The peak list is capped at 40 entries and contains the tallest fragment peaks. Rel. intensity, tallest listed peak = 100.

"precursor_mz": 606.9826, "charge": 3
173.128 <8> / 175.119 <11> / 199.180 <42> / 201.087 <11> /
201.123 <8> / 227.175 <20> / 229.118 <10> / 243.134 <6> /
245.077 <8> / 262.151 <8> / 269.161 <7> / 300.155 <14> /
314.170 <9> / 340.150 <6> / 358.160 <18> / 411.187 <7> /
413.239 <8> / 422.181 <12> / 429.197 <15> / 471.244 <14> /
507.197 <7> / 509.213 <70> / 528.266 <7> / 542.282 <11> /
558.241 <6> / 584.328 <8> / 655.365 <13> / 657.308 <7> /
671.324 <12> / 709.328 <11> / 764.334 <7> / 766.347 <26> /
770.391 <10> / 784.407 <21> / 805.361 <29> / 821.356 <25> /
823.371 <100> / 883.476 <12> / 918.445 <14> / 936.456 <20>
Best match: LLEDLAEVLGGTVSC(cam)SR
Chance of being right: 99%
Monoisotopic mass: 1817.9193 Da
Explained intensity: 84%
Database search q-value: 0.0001
Organism: Roseburia intestinalis
Observed mass: 1817.926 Da
Annotated peaks:
y1 +R: 175.119
y2 +S: 262.151
y3 +C(cam): 422.181
y4 +S: 509.213
y6 +TV: 709.328
y7 +G: 766.347
y8 +G: 823.371
y9 +L: 936.456
b2 +LL: 227.175
b4 +ED: 471.244
b5 +L: 584.328
b6 +A: 655.365
b7 +E: 784.407
b8 +V: 883.476
y8-H2O: 805.361
y9-H2O: 918.445
a2: 199.180
TV-CO internal: 173.128
AE internal: 201.087
TV internal: 201.123
DL internal: 229.118
LE internal: 243.134
ED internal: 245.077
DLA internal: 300.155
LAE internal: 314.170
LED-H2O internal: 340.150
LED internal: 358.160
LAEV internal: 413.239
EDLA internal: 429.197

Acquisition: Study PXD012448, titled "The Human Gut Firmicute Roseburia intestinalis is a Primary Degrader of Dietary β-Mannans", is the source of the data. Sample: Roseburia intestinalis L1-82. The sample: strain: L1-82; genome: PRJNA30005; medium: YCFA with 0.5% glucose; time: mid-exponential phase. The proteins underwent trypsin digestion. Mass spectrometer Q Exactive, fragmentation HCD.